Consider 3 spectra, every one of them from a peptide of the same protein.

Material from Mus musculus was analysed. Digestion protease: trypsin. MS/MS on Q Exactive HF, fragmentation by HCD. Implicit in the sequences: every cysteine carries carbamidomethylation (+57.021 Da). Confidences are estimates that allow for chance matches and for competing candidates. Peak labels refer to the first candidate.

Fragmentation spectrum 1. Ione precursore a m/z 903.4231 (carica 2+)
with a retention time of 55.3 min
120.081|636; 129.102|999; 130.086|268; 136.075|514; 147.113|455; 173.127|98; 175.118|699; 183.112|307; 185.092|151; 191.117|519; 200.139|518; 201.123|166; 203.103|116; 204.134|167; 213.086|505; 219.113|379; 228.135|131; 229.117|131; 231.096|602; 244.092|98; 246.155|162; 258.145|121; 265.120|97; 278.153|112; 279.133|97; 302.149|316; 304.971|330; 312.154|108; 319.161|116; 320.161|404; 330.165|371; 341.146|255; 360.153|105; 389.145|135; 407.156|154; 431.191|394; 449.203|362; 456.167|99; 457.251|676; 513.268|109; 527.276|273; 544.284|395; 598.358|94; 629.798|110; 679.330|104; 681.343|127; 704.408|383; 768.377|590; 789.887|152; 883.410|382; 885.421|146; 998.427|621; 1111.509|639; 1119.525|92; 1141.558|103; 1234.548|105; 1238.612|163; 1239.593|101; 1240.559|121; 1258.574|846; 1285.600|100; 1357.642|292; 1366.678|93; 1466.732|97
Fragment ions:
* 1258.574 = y11
* 175.118 = y1
* 457.251 = y4
* 1111.509 = y10
* 120.081 = imm F
* 998.427 = y9
* 231.096 = internal-TE
* 768.377 = y7
* 191.117 = a2
* 213.086 = internal-TE-H2O
* 320.161 = b3
* 544.284 = y5
* 431.191 = b4-H2O
* 883.410 = y8
* 219.113 = b2
* 330.165 = internal-TEV
* 449.203 = b4
* 302.149 = b3-H2O
* 1357.642 = y12
* 201.123 = internal-EV-CO
* 185.092 = internal-SP
* 229.117 = internal-EV
* 681.343 = y6
* 1240.559 = y11-H2O
* 203.103 = internal-TE-CO
* 629.798 = y11++
* 312.154 = internal-TEV-H2O
* 679.330 = y12++
Candidate: AFTEVFLDDSHSPANR (near certain, 99%)

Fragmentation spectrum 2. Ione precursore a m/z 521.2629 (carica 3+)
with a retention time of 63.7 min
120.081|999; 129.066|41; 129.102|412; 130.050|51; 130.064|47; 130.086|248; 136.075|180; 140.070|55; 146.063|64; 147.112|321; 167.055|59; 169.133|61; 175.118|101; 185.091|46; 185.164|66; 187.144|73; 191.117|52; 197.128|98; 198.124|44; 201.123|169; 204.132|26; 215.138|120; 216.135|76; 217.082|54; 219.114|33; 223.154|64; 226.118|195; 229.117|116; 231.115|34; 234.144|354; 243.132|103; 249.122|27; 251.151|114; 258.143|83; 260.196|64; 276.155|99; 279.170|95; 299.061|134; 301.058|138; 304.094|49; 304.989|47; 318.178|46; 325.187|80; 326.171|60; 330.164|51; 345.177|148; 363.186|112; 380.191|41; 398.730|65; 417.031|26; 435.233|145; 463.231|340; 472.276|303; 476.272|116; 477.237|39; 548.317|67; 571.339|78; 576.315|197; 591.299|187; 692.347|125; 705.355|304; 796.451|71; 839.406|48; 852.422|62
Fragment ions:
* 120.081 = imm F
* 129.102 = y1-H2O
* 234.144 = y2
* 463.231 = b4-H2O
* 147.112 = y1
* 705.355 = b6-H2O
* 130.086 = y1-NH3
* 576.315 = b5-H2O
* 591.299 = y5
* 201.123 = internal-DL-CO
* 345.177 = y3-H2O
* 692.347 = y6
* 215.138 = internal-TL
* 476.272 = y4
* 229.117 = internal-DL
* 251.151 = internal-LH
* 363.186 = y3
* 243.132 = internal-LE
* 197.128 = internal-TL-H2O
* 216.135 = y2-H2O
* 187.144 = internal-TL-CO
* 223.154 = internal-LH-CO
* 852.422 = b7-H2O
* 326.171 = b3-H2O
* 217.082 = internal-TD
* 330.164 = internal-TDL
* 839.406 = y7
* 380.191 = internal-HLE
* 477.237 = b8-H2O++
* 231.115 = internal-FT-H2O
* 249.122 = internal-FT
Candidate: ETLHLEFTDLESK (near certain, 99%)

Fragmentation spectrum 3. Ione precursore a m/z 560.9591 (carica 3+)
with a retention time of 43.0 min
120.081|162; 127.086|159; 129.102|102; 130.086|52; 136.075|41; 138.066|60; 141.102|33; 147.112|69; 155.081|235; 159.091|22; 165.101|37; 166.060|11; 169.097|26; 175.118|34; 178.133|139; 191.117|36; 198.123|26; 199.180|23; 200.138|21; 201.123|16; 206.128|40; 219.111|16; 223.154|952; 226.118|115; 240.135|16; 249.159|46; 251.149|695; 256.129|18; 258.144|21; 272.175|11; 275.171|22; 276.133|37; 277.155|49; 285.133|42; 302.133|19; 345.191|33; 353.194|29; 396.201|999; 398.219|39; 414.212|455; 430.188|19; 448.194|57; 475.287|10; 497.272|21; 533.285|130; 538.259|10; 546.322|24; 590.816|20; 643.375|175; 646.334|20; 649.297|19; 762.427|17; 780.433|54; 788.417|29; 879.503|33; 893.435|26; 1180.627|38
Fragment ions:
* 155.081 = b2
* 643.375 = y6
* 120.081 = imm F
* 127.086 = a2
* 226.118 = b3
* 129.102 = y1-H2O
* 147.112 = y1
* 780.433 = y7
* 130.086 = y1-NH3
* 1180.627 = y11
* 879.503 = y8
* 198.123 = a3
* 546.322 = y5
* 275.171 = y2
* 497.272 = internal-PASLQ
* 258.144 = y2-NH3
* 646.334 = y12-NH3++
* 590.816 = y11++
* 430.188 = internal-QSDV
* 302.133 = internal-SDV
* 256.129 = internal-PAS
* 762.427 = y7-H2O
* 475.287 = y4
Candidate: GPAFQSDVVHPASLQK (near certain, 99%)

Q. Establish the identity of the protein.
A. Autophagy-related protein 2 homolog B (Atg2b, Q80XK6).